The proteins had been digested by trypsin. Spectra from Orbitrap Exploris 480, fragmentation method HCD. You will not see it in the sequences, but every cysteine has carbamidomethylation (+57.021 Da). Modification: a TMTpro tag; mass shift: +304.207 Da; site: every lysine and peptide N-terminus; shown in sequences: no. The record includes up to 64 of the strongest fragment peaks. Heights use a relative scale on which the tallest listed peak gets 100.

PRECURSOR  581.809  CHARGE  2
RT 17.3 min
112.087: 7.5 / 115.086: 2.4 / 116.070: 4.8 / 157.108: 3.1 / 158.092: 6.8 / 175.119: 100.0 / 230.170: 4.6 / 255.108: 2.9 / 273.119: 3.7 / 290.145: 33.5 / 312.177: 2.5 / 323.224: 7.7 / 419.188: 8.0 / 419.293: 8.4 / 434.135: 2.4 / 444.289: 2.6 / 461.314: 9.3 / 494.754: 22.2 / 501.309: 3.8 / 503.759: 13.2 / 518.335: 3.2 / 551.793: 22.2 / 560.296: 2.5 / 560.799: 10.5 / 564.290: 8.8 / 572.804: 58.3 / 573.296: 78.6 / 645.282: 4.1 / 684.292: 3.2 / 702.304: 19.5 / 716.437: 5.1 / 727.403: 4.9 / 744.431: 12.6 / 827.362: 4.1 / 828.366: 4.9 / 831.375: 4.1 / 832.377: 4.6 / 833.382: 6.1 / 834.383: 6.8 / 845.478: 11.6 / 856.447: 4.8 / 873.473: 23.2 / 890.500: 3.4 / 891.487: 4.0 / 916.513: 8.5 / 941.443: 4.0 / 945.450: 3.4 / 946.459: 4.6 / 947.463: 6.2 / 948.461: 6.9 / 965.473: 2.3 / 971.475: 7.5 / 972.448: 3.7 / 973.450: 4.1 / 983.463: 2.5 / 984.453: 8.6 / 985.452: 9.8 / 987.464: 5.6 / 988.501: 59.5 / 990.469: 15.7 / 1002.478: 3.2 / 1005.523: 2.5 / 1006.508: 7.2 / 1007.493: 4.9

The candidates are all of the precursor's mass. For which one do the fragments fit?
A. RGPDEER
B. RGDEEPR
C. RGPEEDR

It's C: RGPEEDR.

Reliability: very likely
What each peak is: R-17 immonium at 112.087 | y1-18 at 157.108 | y1-17 at 158.092 | y1 at 175.119 | y2-17 at 273.119 | y2 at 290.145 | y3 at 419.188 | b1 at 461.314 | b6(2+) at 494.754 | b2-17 at 501.309 | b2 at 518.335 | p-18(2+) at 572.804 | p-17(2+) at 573.296 | y5 at 645.282 | y6-18 at 684.292 | y6 at 702.304 | a4 at 716.437 | b4-17 at 727.403 | b4 at 744.431 | a5 at 845.478 | b5-17 at 856.447 | b5 at 873.473 | b6-17 at 971.475 | b6 at 988.501